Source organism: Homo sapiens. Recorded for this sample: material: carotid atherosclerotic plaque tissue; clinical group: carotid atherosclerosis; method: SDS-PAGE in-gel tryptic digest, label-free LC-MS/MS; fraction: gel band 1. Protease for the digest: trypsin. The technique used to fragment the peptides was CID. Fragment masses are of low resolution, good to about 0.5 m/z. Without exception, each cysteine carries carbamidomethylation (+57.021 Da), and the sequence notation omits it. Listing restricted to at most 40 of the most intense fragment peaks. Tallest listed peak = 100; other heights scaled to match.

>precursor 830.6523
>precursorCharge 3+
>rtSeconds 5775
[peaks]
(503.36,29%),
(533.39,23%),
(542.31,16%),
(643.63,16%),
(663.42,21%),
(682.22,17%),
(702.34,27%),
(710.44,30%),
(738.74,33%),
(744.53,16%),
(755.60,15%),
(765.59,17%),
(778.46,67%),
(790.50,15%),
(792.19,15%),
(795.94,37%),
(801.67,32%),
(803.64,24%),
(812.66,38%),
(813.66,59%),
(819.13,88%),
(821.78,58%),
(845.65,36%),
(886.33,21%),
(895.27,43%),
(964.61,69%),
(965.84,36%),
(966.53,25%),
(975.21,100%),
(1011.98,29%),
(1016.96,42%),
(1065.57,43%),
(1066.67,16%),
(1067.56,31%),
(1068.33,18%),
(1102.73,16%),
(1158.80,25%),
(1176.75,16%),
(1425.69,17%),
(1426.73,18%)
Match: CVN[Ammonia-loss]GQCVCDEGYTGEDCSQLR, favoured, 65%; else CVNGQ[Ammonia-loss]CVCDEGYTGEDCSQLR, outside chance, 5%
Positional isomers that this scan does not fully resolve.
Neutral mass: 2488.935 Da
Assignments for the leading candidate:
ion	m/z
y4+	503.36
y9++	533.39
b5+	542.31
y11++	643.63
y5+	663.42
b6+	702.34
y13++	765.59
y6+	778.46
b14++	792.19
y14++	845.65
y15++	895.27
y8+	964.61
y16++	975.21
y9+	1065.57
y9+ isotope	1066.67
y18++	1067.56
b20++	1158.80
b12+	1425.69
b12+ isotope	1426.73